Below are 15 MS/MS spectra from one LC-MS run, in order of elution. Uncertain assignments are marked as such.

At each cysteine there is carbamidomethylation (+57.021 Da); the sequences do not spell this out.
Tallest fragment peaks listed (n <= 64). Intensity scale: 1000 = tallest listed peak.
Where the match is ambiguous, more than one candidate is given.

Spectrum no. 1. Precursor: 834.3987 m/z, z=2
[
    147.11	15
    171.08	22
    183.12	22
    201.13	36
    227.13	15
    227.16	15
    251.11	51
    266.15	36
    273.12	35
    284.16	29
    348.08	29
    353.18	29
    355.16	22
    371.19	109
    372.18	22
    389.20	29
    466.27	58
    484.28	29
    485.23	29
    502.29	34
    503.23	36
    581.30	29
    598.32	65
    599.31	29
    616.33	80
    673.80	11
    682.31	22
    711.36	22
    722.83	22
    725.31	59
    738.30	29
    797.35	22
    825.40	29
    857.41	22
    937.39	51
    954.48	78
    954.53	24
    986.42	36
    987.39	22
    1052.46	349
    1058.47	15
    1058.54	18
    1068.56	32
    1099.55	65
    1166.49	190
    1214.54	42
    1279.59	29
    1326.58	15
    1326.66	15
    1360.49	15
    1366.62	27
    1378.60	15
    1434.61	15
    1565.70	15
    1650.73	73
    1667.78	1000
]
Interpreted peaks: {"147.11": "y1", "1052.46": "y9", "1166.49": "y10", "1279.59": "y11", "1366.62": "y12", "389.20": "b4", "502.29": "b5", "616.33": "b6", "937.39": "y8-H2O", "954.48": "y9-H3PO4", "284.16": "b3-H2O", "371.19": "b4-H2O", "484.28": "b5-H2O", "598.32": "b6-H2O", "599.31": "b6-NH3", "1326.66": "b13-H3PO4", "825.40": "precursor-H2O++", "1667.78": "precursor"}
Match: ISTSINPETSVQS(+79.97)PK - 80%; ISTSINPETS(+79.97)VQSPK - 5%
Measured neutral mass: 1666.783 Da

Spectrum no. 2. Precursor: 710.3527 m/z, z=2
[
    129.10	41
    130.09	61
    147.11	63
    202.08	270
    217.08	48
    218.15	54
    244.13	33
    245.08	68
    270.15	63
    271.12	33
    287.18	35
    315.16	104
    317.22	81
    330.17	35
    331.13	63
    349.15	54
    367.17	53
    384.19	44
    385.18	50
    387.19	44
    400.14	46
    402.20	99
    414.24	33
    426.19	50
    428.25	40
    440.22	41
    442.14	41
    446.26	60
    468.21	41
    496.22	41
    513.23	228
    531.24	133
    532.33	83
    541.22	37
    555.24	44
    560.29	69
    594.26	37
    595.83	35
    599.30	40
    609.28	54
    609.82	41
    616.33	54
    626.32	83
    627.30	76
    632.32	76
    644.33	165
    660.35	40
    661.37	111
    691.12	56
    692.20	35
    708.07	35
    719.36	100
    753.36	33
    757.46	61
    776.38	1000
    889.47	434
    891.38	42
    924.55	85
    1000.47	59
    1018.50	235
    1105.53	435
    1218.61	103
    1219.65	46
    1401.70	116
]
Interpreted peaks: {"147.11": "y1", "218.15": "y2", "317.22": "y3", "446.26": "y4", "632.32": "y6", "719.36": "y7", "776.38": "y8", "889.47": "y9", "1018.50": "y10", "1105.53": "y11", "1218.61": "y12", "609.82": "y12++", "202.08": "b2", "315.16": "b3", "402.20": "b4", "531.24": "b5", "644.33": "b6", "129.10": "y1-H2O", "130.09": "y1-NH3", "428.25": "y4-H2O", "384.19": "b4-H2O", "385.18": "b4-NH3", "513.23": "b5-H2O", "626.32": "b6-H2O", "627.30": "b6-NH3", "287.18": "a3", "616.33": "a6", "217.08": "int(SE)", "330.17": "int(LSE)", "387.19": "int(SELG)"}
Match: SNLSELGSADEVAK - 99%
Monoisotopic mass: 1418.6889 Da
Bond coverage: 11 of 13
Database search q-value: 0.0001
Measured neutral mass: 1418.691 Da

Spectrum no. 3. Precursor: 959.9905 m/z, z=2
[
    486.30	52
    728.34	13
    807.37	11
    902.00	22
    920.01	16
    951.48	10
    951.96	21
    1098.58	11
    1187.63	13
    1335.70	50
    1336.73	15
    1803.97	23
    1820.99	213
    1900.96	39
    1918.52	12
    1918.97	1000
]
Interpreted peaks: {"486.30": "y4", "1187.63": "y10", "1098.58": "b11", "1335.70": "b14-H3PO4", "951.48": "precursor-NH3++", "1918.97": "precursor"}
Match: NSSATVTAPLRPAS(+79.97)PLTR - 60%
Measured neutral mass: 1917.966 Da

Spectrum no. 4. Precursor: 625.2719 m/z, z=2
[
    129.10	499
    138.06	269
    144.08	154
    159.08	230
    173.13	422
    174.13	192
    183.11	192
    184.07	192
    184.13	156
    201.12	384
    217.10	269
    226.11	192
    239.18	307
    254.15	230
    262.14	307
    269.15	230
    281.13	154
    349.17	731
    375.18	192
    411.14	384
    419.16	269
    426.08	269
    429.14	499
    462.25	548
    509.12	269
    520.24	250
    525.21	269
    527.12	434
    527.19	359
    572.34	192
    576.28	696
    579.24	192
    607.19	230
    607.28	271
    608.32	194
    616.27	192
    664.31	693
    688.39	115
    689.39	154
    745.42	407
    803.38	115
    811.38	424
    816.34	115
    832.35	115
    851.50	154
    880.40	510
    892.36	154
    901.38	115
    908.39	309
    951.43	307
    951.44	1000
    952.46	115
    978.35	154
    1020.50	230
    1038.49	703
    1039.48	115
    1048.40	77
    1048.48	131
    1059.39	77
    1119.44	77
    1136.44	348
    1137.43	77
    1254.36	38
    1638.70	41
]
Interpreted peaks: {"262.14": "y2", "349.17": "y3", "462.25": "y4", "664.31": "y6", "811.38": "y7", "525.21": "y9++", "1136.44": "y10", "201.12": "b2", "901.38": "b8", "129.10": "y1-H2O", "880.40": "y8-H3PO4", "951.44": "y9-H3PO4", "183.11": "b2-H2O", "803.38": "b8-H3PO4", "173.13": "a2", "576.28": "precursor-H3PO4++", "616.27": "precursor-H2O++"}
Match: LSAS(+79.97)FSDISDK - 98%
Monoisotopic mass: 1248.5275 Da
Bond coverage: 7 of 10
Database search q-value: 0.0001
Measured neutral mass: 1248.529 Da

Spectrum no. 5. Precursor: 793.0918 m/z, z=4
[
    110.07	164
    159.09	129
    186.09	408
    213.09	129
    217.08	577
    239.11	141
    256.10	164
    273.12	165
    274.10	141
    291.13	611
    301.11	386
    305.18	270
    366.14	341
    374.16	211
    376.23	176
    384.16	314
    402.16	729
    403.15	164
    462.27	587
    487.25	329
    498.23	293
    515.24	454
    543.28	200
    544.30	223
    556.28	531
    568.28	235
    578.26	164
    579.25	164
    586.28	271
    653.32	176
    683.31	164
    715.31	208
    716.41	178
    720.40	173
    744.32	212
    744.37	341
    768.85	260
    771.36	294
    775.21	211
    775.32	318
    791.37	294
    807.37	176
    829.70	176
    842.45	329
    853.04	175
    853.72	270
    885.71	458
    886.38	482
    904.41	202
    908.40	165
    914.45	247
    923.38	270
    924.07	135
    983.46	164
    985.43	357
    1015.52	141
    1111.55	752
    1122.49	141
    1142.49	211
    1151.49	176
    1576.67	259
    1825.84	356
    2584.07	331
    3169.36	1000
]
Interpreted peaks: {"305.18": "y3", "543.28": "y5", "842.45": "y7", "1111.55": "y10", "556.28": "y10++", "1825.84": "y16", "2584.07": "y23", "885.71": "y24+++", "923.38": "y25+++", "217.08": "b2", "274.10": "b3", "402.16": "b4", "515.24": "b5", "586.28": "b6", "771.36": "b8", "791.37": "y14-H2O++", "1122.49": "y20-H3PO4++", "384.16": "b4-H2O", "568.28": "b6-H2O", "683.31": "b7-NH3", "487.25": "a5", "301.11": "int(DGQ)"}
Match: TDGQIANAGSM(+15.99)S(+79.97)DPEHVDHPGDWLTHTGK - 55%; TDGQIANAGS(+79.97)M(+15.99)SDPEHVDHPGDWLTHTGK - 35%
Measured neutral mass: 3168.338 Da

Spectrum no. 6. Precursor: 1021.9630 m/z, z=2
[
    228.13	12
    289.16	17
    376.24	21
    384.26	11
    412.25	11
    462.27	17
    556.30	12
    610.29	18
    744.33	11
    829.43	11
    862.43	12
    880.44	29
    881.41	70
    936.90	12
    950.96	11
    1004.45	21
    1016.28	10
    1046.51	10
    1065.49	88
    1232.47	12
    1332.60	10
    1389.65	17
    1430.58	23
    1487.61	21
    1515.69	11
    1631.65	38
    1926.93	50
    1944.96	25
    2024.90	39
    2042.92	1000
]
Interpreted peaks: {"289.16": "y3", "610.29": "y6", "881.41": "y9", "1065.49": "y11", "1232.47": "y12", "1430.58": "y14", "1487.61": "y15", "1631.65": "y17", "936.90": "y20++", "228.13": "b3", "412.25": "b5", "556.30": "b7", "1332.60": "y14-H3PO4", "1389.65": "y15-H3PO4", "880.44": "b11-H3PO4"}
Match: GLGLAGSGPTS(+79.97)PSPSSSSFGGR - 85%
Monoisotopic mass: 2041.9106 Da
Bond coverage: 10 of 21
Measured neutral mass: 2041.911 Da

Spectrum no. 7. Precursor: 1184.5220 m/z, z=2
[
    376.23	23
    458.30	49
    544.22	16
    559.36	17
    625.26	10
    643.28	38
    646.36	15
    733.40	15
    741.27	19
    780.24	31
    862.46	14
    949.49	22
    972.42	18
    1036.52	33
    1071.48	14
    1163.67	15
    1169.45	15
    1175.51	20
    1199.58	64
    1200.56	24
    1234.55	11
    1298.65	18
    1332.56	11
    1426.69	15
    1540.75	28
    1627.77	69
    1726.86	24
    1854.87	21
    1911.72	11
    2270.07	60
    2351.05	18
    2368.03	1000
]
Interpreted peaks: {"458.30": "y4", "733.40": "y7", "862.46": "y8", "949.49": "y9", "1036.52": "y10", "1199.58": "y11", "1298.65": "y12", "1426.69": "y13", "1540.75": "y14", "1627.77": "y15", "1726.86": "y16", "741.27": "b7", "1169.45": "b11", "544.22": "b6-H3PO4", "643.28": "b7-H3PO4", "972.42": "b10-H3PO4", "1071.48": "b11-H3PO4", "1234.55": "b12-H3PO4", "1175.51": "precursor-H2O++", "2368.03": "precursor"}
Match: S(+79.97)QSMGAVSNQVYSSESSTPTLK - 70%; SQS(+79.97)MGAVSNQVYSSESSTPTLK - 30%
Measured neutral mass: 2367.029 Da

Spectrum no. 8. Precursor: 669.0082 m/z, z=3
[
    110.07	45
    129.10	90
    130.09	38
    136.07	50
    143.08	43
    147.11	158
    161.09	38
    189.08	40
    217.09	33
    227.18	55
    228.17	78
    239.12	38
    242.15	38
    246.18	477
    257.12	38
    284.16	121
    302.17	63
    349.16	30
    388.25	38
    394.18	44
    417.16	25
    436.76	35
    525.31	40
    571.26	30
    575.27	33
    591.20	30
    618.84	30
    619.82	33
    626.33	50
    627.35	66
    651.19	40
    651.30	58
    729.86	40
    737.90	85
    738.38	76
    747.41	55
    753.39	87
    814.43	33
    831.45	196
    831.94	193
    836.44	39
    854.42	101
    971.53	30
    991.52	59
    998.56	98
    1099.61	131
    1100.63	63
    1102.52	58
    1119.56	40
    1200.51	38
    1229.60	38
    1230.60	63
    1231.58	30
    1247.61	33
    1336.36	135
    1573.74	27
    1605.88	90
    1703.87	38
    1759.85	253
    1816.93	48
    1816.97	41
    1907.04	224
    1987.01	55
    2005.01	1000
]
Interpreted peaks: {"147.11": "y1", "246.18": "y2", "436.76": "y7++", "1703.87": "y14", "1816.93": "y15", "189.08": "b2", "302.17": "b3", "1759.85": "b15", "129.10": "y1-H2O", "130.09": "y1-NH3", "228.17": "y2-H2O", "998.56": "y9-H3PO4", "1099.61": "y10-H3PO4", "618.84": "y11-H3PO4++", "1573.74": "y13-NH3", "1605.88": "y14-H3PO4", "284.16": "b3-H2O", "525.31": "b5-H2O", "831.45": "b15-H3PO4++", "161.09": "a2", "2005.01": "precursor", "394.18": "int(QQH)", "110.07": "immonium H"}
Match: TSILQQHTGS(+79.97)LRELDVK - 95%; TSILQQHT(+79.97)GSLRELDVK - 5%
Monoisotopic mass: 2004.0041 Da
Bond coverage: 5 of 16
Measured neutral mass: 2004.003 Da

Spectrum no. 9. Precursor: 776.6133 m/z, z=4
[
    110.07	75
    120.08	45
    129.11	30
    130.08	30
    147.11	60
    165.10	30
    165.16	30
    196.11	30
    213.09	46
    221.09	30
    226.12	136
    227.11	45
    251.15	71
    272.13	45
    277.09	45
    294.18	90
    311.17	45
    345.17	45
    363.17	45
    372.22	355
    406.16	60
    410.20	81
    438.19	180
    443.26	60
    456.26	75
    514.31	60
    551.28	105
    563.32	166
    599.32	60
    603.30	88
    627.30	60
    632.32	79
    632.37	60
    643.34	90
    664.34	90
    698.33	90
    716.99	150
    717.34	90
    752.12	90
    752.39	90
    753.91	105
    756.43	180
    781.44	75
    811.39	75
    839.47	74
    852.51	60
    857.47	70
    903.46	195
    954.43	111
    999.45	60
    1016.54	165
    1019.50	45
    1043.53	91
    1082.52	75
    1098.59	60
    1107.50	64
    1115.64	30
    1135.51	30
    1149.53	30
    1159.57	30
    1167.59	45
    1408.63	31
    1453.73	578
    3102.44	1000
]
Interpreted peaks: {"147.11": "y1", "294.18": "y2", "563.32": "y5", "456.26": "b4", "603.30": "b5", "717.34": "b6", "1107.50": "b9", "1408.63": "b11", "954.43": "b15++", "716.99": "b17+++", "1098.59": "y10-H3PO4", "781.44": "b7-CH4SO", "1043.53": "b9-CH4SO", "752.12": "precursor-H3PO4++++", "110.07": "immonium H"}
Match: RDLAM(+15.99)NKFDWDHPQHLQPQS(+79.97)PTAFK - 90%
Monoisotopic mass: 3102.4171 Da
Bond coverage: 10 of 24
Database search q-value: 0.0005
Measured neutral mass: 3102.424 Da

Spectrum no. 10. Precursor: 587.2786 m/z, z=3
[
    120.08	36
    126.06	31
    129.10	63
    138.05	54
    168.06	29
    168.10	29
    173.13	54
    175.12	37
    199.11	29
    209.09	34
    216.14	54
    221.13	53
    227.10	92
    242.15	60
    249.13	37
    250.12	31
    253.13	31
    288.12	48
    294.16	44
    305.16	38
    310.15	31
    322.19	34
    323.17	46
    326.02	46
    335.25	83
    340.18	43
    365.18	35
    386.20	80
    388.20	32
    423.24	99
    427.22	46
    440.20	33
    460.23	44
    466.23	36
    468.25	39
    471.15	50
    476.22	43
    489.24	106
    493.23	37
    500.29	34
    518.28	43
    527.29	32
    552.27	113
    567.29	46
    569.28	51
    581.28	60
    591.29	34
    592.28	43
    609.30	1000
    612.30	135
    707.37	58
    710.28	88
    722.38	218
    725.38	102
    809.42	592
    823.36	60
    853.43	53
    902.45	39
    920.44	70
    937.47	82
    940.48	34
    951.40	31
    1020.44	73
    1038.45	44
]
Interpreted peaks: {"322.19": "y2", "423.24": "y3", "552.27": "y4", "609.30": "y5", "305.16": "y5++", "722.38": "y6", "809.42": "y7", "937.47": "y8", "216.14": "b2", "710.28": "b6", "823.36": "b7", "476.22": "b8++", "1038.45": "b9", "591.29": "y5-H2O", "592.28": "y5-NH3", "920.44": "y8-NH3", "460.23": "y8-H2O++", "199.11": "b2-NH3", "386.20": "b4-H3PO4", "612.30": "b6-H3PO4", "725.38": "b7-H3PO4", "853.43": "b8-H3PO4", "427.22": "b8-H3PO4++", "940.48": "b9-H3PO4", "1020.44": "b9-H2O", "527.29": "b10-H3PO4++", "581.28": "precursor-H2O+++", "468.25": "int(PELQ)", "120.08": "immonium F"}
Match: SKST(+79.97)PELQSLGETFR - 60%; SKS(+79.97)TPELQSLGETFR - 35%
Measured neutral mass: 1758.814 Da

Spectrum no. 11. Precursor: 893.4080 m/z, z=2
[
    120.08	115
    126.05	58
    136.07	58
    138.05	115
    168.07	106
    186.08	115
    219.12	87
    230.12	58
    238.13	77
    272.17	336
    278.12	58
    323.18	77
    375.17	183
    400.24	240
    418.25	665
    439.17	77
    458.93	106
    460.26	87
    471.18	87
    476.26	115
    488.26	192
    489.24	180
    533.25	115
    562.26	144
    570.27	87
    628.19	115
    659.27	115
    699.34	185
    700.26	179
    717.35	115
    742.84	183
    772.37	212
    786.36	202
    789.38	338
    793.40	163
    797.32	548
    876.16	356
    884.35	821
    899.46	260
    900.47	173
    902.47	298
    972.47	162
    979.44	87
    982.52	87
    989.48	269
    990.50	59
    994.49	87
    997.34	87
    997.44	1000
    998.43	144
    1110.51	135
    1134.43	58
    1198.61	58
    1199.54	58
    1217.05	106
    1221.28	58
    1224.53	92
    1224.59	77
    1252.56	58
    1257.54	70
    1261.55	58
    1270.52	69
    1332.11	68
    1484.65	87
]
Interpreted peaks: {"272.17": "y2", "439.17": "y3", "700.26": "y6", "797.32": "y7", "884.35": "y8", "997.44": "y9", "1110.51": "y10", "1484.65": "y13", "742.84": "y13++", "562.26": "b5", "789.38": "b7", "902.47": "b8", "989.48": "b9", "699.34": "y7-H3PO4", "786.36": "y8-H3PO4", "899.46": "y9-H3PO4", "979.44": "y9-H2O", "659.27": "b6-NH3", "772.37": "b7-NH3", "972.47": "b9-NH3"}
Match: VSDPYNILSPSSSS(+79.97)PR - 95%
Monoisotopic mass: 1784.7982 Da
Bond coverage: 9 of 15
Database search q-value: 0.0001
Measured neutral mass: 1784.801 Da

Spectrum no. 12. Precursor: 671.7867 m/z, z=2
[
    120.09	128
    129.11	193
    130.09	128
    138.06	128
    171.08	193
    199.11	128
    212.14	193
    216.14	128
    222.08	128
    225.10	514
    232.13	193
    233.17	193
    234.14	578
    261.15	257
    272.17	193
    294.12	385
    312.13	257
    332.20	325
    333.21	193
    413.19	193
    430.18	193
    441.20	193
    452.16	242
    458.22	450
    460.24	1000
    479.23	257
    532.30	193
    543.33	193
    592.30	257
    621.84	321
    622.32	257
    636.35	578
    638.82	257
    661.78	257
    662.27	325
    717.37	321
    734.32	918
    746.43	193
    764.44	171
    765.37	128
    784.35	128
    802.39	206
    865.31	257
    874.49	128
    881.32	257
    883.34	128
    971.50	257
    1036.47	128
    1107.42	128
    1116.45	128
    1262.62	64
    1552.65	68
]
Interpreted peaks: {"234.14": "y2", "460.24": "y4", "717.37": "y7", "225.10": "b2", "883.34": "b8", "130.09": "y1-NH3", "294.12": "b3-H3PO4", "865.31": "b8-H2O"}
Match: SHS(+79.97)FSGSIPESK - 50%; SHSFS(+79.97)GSIPESK - 40%
Measured neutral mass: 1341.559 Da

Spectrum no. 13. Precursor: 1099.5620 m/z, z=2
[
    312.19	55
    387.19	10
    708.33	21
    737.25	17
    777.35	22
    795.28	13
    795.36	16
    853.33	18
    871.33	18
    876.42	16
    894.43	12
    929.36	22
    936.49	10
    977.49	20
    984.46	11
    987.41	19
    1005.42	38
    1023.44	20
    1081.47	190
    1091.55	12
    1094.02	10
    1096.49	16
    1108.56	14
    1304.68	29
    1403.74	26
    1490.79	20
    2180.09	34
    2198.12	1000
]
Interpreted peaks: {"777.35": "y7", "876.42": "y8", "977.49": "y9", "1304.68": "y12", "1403.74": "y13", "1490.79": "y14", "708.33": "b7", "795.36": "b8", "894.43": "b9", "1108.56": "b11", "2198.12": "precursor"}
Match: DLVDAGHSVTILTVGEELSDK - 90%
Monoisotopic mass: 2197.1114 Da
Bond coverage: 7 of 20
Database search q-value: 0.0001
Measured neutral mass: 2197.109 Da

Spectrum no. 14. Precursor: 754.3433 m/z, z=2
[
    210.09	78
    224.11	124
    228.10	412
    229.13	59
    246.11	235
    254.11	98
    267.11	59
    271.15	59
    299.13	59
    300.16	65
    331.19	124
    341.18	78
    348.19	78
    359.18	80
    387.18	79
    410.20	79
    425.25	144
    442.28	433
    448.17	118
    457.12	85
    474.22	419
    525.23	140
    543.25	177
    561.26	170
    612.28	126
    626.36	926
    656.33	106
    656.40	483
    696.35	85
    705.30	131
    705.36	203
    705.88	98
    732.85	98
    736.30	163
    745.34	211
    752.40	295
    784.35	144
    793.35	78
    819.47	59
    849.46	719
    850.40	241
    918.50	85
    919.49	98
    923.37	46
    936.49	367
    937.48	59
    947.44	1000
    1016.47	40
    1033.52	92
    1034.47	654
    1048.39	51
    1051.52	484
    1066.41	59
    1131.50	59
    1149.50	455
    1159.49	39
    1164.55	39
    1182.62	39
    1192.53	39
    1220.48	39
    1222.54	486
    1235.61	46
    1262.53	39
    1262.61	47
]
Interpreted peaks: {"442.28": "y4", "626.36": "y6", "793.35": "y7", "850.40": "y8", "947.44": "y9", "1034.47": "y10", "1149.50": "y11", "246.11": "b3", "474.22": "b5", "561.26": "b6", "1066.41": "b11", "1220.48": "b13", "425.25": "y4-NH3", "348.19": "y7-H3PO4++", "752.40": "y8-H3PO4", "849.46": "y9-H3PO4", "936.49": "y10-H3PO4", "1016.47": "y10-H2O", "1051.52": "y11-H3PO4", "1131.50": "y11-H2O", "228.10": "b3-H2O", "341.18": "b4-H2O", "543.25": "b6-H2O", "784.35": "b9-H3PO4", "1048.39": "b11-H2O", "1235.61": "b14-H3PO4", "705.36": "precursor-H3PO4++", "745.34": "precursor-H2O++", "300.16": "int(ALD)"}
Match: SSALDSPGS(+79.97)PSPGLR - 99%
Monoisotopic mass: 1506.6716 Da
Bond coverage: 9 of 14
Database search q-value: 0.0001
Measured neutral mass: 1506.672 Da

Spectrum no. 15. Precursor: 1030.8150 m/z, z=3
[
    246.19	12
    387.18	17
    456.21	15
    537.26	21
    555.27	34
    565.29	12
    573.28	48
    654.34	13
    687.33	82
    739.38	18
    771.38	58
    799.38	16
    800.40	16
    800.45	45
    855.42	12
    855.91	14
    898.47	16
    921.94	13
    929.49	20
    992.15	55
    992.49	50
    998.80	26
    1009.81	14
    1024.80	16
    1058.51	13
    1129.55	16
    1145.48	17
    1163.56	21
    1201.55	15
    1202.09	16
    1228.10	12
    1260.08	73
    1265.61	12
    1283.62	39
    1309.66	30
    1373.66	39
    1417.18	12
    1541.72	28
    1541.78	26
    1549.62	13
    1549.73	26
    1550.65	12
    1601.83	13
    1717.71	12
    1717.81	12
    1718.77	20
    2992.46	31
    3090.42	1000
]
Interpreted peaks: {"246.19": "y2", "800.45": "y7", "929.49": "y8", "1129.55": "y10", "565.29": "y10++", "1373.66": "y12", "687.33": "y12++", "1541.78": "y14", "771.38": "y14++", "855.42": "y16++", "387.18": "b3", "573.28": "b5", "799.38": "b7", "898.47": "b8", "1309.66": "y12-CH4SO", "739.38": "y14-CH4SO++", "456.21": "b4-H2O", "555.27": "b5-H2O", "1283.62": "b13-H3PO4", "1024.80": "precursor-H2O+++", "3090.42": "precursor"}
Match: KEESVPEVASASS(+79.97)PAPAPM(+15.99)AEEPKAEEVK - 70%; KEESVPEVASAS(+79.97)SPAPAPM(+15.99)AEEPKAEEVK - 15%
Measured neutral mass: 3089.423 Da

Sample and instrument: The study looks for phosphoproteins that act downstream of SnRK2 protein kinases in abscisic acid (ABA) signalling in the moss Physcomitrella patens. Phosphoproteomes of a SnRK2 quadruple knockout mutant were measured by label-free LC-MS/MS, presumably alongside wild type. Phosphopeptide analysis by LC-MS/MS on a TripleTOF 5600; identification with Mascot and label-free quantification with Skyline. Sample conditions: organism: Physcomitrella patens. The digest was prepared with trypsin. The instrument was TripleTOF 5600.